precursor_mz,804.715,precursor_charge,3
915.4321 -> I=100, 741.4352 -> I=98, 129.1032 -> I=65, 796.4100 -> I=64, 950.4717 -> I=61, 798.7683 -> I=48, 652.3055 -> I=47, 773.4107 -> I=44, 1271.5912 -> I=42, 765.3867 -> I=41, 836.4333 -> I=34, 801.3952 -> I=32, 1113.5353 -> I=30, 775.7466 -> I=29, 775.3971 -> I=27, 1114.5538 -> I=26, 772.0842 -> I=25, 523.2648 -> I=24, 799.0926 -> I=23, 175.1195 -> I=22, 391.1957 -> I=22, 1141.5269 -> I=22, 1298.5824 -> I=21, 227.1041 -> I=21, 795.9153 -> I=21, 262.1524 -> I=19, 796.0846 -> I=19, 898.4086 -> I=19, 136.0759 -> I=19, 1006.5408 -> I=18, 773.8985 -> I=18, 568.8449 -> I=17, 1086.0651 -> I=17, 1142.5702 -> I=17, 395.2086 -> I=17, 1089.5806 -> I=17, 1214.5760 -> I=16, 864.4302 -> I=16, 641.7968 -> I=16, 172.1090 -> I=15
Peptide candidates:
- GSQRVTGDNPEGTYNALEQYGR (prob. 99%)
Molecular formula: C100H154N32O38 | Calculated monoisotopic mass: 2411.1102 Da | Bond coverage: 12 of 21 | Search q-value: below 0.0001 | Measured neutral mass: 2411.123 Da
Fragment assignments: 175.1195 y1 +R | 395.2086 y3 +YG | 523.2648 y4 +Q | 652.3055 y5 +E | 765.3867 y6 +L | 836.4333 y7 +A | 950.4717 y8 +N | 1113.5353 y9 +Y | 1214.5760 y10 +T | 1271.5912 y11 +G | 801.3952 b8 | 915.4321 b9 +N | 1141.5269 b11 +PE | 898.4086 b9-NH3 | 641.7968 b13-NH3 2+ | 227.1041 int. PE | 136.0759 immonium Y

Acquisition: Source organism: Acididesulfobacillus acetoxydans. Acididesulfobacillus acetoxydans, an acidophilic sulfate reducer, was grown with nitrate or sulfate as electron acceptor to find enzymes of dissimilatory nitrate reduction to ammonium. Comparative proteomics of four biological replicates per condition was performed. Recorded for this sample: strain: DSM 29876; material: cells; medium: anoxic basal medium with glycerol and yeast extract; time: mid-exponential phase; treatment: sulfate as electron acceptor (20 mM sulfate). Proteins were cut into peptides with trypsin. Fragmentation by HCD; spectra measured on Orbitrap Exploris 480.